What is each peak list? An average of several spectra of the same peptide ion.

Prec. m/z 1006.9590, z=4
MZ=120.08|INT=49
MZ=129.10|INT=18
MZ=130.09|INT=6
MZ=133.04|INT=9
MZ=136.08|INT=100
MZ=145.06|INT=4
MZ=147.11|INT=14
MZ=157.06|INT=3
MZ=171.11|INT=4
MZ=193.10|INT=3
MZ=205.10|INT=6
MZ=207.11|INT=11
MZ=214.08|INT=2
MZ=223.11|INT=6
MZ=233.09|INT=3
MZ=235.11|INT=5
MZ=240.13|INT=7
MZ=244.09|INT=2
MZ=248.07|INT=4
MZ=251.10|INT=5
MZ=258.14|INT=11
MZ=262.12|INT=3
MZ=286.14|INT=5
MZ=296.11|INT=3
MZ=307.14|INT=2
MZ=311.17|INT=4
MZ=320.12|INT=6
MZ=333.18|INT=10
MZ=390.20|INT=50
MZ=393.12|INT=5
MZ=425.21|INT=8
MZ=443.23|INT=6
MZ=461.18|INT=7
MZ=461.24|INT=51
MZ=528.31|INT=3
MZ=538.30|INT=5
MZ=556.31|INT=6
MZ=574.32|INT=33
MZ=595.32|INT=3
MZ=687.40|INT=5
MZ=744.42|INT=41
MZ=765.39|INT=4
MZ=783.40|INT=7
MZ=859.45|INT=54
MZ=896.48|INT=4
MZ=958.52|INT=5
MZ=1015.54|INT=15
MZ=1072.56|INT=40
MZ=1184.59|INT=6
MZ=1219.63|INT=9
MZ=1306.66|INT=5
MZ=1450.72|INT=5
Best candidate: LGSAGGLGSTLGGSSYSSC(cam)YSFGSGGGYGSSFGGVDGLLAGGEK (confidence 0.90)
PTMs: carbamidomethylation on C19 | Molecular formula: C172H258N46O64S | Calculated mass: 4023.8069 Da | Intensity explained: 95% | Bond coverage: 18 of 43 | Protein match: Keratin, type I cytoskeletal 17 (KRT17, Q04695) | Position in protein: 42-85 | Order taken from the database: L1-G2, A4-G6, G8-Y28, G29-S30, G42-E43
Ion assignments:
m/z 120.08: imm. F
m/z 129.10: y(1)-H2O
m/z 130.09: y(1)-NH3
m/z 133.04: imm. C(cam)
m/z 136.08: imm. Y
m/z 145.06: GS internal
m/z 147.11: y(1)
m/z 171.11: b(2)
m/z 205.10: FG internal
m/z 207.11: SF-CO internal
m/z 223.11: SY-CO internal
m/z 233.09: SY-H2O internal
m/z 235.11: SF internal
m/z 240.13: b(3)-H2O
m/z 244.09: GGE internal
m/z 248.07: SC(cam) internal
m/z 251.10: SY internal
m/z 258.14: b(3)
m/z 262.12: FGG internal
m/z 286.14: DGL internal
m/z 311.17: b(4)-H2O
m/z 333.18: y(3)
m/z 390.20: y(4)
m/z 425.21: b(6)-H2O
m/z 443.23: b(6)
m/z 461.24: y(5)
m/z 528.31: a(7)
m/z 538.30: b(7)-H2O
m/z 556.31: b(7)
m/z 574.32: y(6)
m/z 595.32: b(8)-H2O
m/z 687.40: y(7)
m/z 744.42: y(8)
m/z 783.40: b(10)-H2O
m/z 859.45: y(9)
m/z 896.48: b(11)-H2O
m/z 958.52: y(10)
m/z 1015.54: y(11)
m/z 1072.56: y(12)
m/z 1184.59: b(15)-H2O
m/z 1219.63: y(13)
m/z 1306.66: y(14)
m/z 1450.72: y(16)

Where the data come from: Sample: Homo sapiens. Spectra were acquired by HCD fragmentation.